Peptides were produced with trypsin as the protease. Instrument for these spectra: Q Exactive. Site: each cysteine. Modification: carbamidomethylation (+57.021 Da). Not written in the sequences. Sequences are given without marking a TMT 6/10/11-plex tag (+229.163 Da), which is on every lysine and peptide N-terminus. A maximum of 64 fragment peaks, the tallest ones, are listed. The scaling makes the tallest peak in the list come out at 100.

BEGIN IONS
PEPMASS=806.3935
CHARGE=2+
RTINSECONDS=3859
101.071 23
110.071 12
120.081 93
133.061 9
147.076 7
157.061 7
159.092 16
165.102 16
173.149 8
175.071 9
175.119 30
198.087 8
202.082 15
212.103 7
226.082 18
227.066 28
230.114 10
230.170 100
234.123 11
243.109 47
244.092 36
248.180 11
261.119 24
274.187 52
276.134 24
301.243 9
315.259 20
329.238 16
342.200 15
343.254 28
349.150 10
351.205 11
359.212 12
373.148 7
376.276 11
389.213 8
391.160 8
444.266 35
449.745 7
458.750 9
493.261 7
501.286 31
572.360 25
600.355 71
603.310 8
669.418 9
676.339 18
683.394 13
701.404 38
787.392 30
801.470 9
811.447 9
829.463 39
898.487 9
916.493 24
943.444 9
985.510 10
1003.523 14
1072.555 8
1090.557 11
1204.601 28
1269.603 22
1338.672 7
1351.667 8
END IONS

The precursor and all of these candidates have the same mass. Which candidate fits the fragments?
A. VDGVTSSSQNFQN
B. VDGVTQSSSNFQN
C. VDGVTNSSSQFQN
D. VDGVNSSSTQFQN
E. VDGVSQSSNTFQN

Option B, VDGVTQSSSNFQN. Matched b and y ions stand at 10 for A, 13 for B, 9 for C, 8 for D and 8 for E.

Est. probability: 99%
Peak identities:
101.071	immonium Q
120.081	immonium F
133.061	y1
147.076	int(SS-28)
157.061	int(SS-18)
175.071	int(SS)
202.082	int(SN)
212.103	int(TQ-18)
230.114	int(TQ)
230.170	whole tag
243.109	y2-18
244.092	y2-17
261.119	y2
276.134	int(FQ)
301.243	a1
329.238	b1
349.150	int(SNF)
391.160	y3-17
444.266	b2
501.286	b3
572.360	a4
600.355	b4
683.394	b5-18
701.404	b5
801.470	a6
811.447	b6-18
829.463	b6
898.487	b7-18
916.493	b7
985.510	b8-18
1003.523	b8
1072.555	b9-18
1090.557	b9
1204.601	b10
1351.667	b11